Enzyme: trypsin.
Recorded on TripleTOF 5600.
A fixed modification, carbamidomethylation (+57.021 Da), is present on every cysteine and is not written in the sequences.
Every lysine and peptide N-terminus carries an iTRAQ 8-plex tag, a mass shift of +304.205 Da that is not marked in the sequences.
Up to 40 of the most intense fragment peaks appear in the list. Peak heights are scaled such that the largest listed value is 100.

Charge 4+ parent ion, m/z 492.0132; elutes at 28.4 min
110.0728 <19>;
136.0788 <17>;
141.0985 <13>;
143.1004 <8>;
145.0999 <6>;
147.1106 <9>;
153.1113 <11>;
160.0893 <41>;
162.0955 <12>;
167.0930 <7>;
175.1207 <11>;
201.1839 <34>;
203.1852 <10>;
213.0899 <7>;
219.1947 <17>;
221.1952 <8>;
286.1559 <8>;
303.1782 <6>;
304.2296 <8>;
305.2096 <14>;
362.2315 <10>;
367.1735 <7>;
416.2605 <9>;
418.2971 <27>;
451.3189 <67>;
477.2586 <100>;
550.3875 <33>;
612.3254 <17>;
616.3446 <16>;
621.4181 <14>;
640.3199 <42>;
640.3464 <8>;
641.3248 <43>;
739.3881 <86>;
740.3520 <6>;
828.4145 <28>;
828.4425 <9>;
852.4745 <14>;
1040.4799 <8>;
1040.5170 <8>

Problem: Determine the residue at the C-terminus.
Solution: R (arginine).

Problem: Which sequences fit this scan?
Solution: LLAEGHPDPDAELQR 0.99

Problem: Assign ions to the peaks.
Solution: 110.0728 -> imm(H), 175.1207 -> y1+, 286.1559 -> y2-NH3+, 303.1782 -> y2+, 416.2605 -> y3+, 418.2971 -> b1+, 616.3446 -> y5+, 828.4145 -> y7+, 1040.5170 -> y9+

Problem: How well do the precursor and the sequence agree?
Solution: theoretical_mz=492.0140; error=-1.7 ppm.

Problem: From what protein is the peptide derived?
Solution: RNA-binding protein 25 (Rbm25, B2RY56), residues 545 to 559.